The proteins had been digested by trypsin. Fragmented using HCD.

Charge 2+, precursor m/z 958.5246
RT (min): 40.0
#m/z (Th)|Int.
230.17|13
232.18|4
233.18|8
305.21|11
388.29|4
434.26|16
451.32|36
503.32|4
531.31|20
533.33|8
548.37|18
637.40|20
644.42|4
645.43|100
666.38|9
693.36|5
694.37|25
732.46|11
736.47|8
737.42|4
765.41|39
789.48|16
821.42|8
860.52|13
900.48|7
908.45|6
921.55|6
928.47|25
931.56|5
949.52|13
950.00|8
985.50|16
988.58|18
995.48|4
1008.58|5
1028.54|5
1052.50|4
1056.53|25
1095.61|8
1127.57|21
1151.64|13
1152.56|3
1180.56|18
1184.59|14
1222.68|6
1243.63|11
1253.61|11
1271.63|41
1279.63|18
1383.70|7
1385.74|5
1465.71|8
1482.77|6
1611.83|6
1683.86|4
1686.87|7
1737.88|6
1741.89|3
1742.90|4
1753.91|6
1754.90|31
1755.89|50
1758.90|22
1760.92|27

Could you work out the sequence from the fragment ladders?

At charge 2+, a precursor m/z of 958.5246 gives a neutral mass of 1915.035 Da.

The y ions, taken from the C-terminus, build up from water plus a proton (19.018):
y1 451.32: +432.30 = K(+304.21)
y2 548.37: +97.05 = P
y3 645.43: +97.06 = P
y4 732.46: +87.03 = S
y5 789.48: +57.02 = G
y6 860.52: +71.04 = A
y7 931.56: +71.04 = A
y8 988.58: +57.02 = G
y9 1151.64: +163.06 = Y
y10 1222.68: +71.04 = A
y11 1385.74: +163.06 = Y
Subtracting the last y ion from MH+: 530.30 = possibly E + P, after taking off the terminal +304.21 (order not shown)

We read the b series from the N-terminus, starting from a proton (1.007):
b2 531.31: +530.30 = possibly E + P, after taking off the terminal +304.21 (order not shown)
b3 694.37: +163.06 = Y
b4 765.41: +71.04 = A
b5 928.47: +163.06 = Y
b6 985.50: +57.03 = G
b7 1056.53: +71.03 = A
b8 1127.57: +71.04 = A
b9 1184.59: +57.02 = G
b10 1271.63: +87.04 = S
(MH+ - H2O) less the final b ion: 626.40 = an unassigned stretch

Combined: [gap 530.30]YAYGAAGSPPK[TMTpro]. These steps give only the mass of each gap.

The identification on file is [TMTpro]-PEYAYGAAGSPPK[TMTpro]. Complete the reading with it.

530.30: [TMTpro]-PE, 530.303 by calculation
Its calculated mass is 1915.034 Da, and the precursor gives 1915.035.

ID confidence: 0.99
Labelled peaks:
- 645.43: y3
- 1271.63: b10
- 765.41: b4
- 451.32: y1
- 1056.53: b7
- 694.37: b3
- 928.47: b5
- 1127.57: b8
- 531.31: b2
- 548.37: y2
- 988.58: y8
- 789.48: y5
- 985.50: b6
- 1184.59: b9
- 949.52: precursor-H2O++
- 860.52: y6
- 1151.64: y9
- 732.46: y4
- 305.21: whole tag
- 1253.61: b10-H2O
- 1243.63: a10
- 666.38: a3
- 950.00: precursor-NH3++
- 900.48: a5
- 1222.68: y10
- 1028.54: a7
- 931.56: y7
- 1385.74: y11
- 737.42: a4
- 503.32: a2